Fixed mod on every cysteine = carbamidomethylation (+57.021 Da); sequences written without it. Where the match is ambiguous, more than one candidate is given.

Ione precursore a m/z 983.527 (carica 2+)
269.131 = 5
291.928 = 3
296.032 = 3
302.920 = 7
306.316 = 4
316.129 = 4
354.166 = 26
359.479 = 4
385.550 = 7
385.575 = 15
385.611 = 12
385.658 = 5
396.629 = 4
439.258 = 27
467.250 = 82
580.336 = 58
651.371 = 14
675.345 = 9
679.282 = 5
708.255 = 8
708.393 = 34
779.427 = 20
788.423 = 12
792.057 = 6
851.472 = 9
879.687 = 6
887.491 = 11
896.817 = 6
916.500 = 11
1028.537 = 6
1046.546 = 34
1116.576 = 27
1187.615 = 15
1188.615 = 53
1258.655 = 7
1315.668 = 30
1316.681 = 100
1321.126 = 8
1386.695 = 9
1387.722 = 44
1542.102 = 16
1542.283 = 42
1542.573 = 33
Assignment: [Gln->pyro-Glu]-QLEILAGAAAEGDEELLIK - 90%
Chemical formula: C87H144N20O31; Monoisotopic mass: 1965.0306 Da; Matched intensity: 42%; Cleavages seen: 8 of 18; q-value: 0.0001; From protein: Elongation factor G (fusA, A0A0B7GUM4); Residues: 206-224; Observed mass: 1965.039 Da; Stretches of unproven order: Q1-E3, A10-E11, G12-K19
What each peak is: 916.500 [y8], 1116.576 [y10], 1187.615 [y11], 1258.655 [y12], 1315.668 [y13], 354.166 [b3], 467.250 [b4], 580.336 [b5], 651.371 [b6], 708.393 [b7], 779.427 [b8], 439.258 [a4]

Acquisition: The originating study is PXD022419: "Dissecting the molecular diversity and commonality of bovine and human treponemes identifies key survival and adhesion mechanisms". Sample details: organism: Treponema phagedenis; material: cell pellet. Peptides were generated by digestion with trypsin. Instrument of acquisition: Q Exactive.